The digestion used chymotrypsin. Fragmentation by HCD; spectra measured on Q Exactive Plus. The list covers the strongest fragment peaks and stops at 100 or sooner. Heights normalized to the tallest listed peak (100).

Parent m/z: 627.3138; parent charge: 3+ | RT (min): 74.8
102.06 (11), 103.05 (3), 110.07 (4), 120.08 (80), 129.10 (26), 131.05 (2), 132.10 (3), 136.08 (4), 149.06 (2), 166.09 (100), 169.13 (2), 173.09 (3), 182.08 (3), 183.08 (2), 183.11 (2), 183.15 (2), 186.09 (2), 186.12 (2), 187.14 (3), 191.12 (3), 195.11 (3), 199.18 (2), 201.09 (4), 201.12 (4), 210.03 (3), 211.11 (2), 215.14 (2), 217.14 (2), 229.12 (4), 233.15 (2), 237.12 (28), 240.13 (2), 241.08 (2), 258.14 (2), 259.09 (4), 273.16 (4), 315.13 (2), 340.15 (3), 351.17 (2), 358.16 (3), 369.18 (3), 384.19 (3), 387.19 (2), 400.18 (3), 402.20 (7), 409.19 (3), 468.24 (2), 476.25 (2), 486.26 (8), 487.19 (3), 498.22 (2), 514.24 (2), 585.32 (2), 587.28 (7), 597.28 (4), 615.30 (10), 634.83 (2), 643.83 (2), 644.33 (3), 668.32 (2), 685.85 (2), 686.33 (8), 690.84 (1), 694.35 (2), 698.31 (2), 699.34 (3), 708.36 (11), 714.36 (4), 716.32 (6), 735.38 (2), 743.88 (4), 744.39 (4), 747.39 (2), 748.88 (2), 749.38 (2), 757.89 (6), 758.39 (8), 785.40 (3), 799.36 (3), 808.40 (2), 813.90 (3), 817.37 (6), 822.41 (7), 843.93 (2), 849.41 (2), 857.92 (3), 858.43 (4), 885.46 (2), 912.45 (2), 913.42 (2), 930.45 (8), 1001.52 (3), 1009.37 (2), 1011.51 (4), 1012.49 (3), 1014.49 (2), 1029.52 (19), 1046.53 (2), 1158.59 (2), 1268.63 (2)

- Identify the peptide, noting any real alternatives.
  SGKEGQETLVKEEVEAF
Reliability: 99%
Could also be: n/a

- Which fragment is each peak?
  102.06 → imm(E)
120.08 → imm(F)
166.09 → y1
173.09 → int EA-CO
183.08 → int EA-H2O
186.09 → int GQ
186.12 → int GK
187.14 → int TL-CO
201.09 → int EA
201.12 → int EV-CO
211.11 → int EV-H2O
215.14 → int TL
229.12 → int EV
237.12 → y2
240.13 → int KE-H2O
241.08 → int EE-H2O
258.14 → int KE
259.09 → int EE
273.16 → b3
315.13 → int EGQ
340.15 → int EEV-H2O
358.16 → int EEV
369.18 → int KEE-H2O
384.19 → b4-H2O
387.19 → int KEE
400.18 → b8-H2O(2+)
402.20 → b4
409.19 → b8(2+)
486.26 → int VKEE
587.28 → b6
634.83 → b12-H2O(2+)
643.83 → b12(2+)
698.31 → b7-H2O
699.34 → b13-H2O(2+)
708.36 → b13(2+)
716.32 → b7
748.88 → b14-H2O(2+)
749.38 → b14-NH3(2+)
757.89 → b14(2+)
758.39 → b14(2+)+i
799.36 → b8-H2O
813.90 → b15-NH3(2+)
817.37 → b8
822.41 → b15(2+)
849.41 → b16-NH3(2+)
857.92 → b16(2+)
912.45 → b9-H2O
913.42 → b9-NH3
930.45 → b9
1011.51 → b10-H2O
1012.49 → b10-NH3
1029.52 → b10
1046.53 → y9-NH3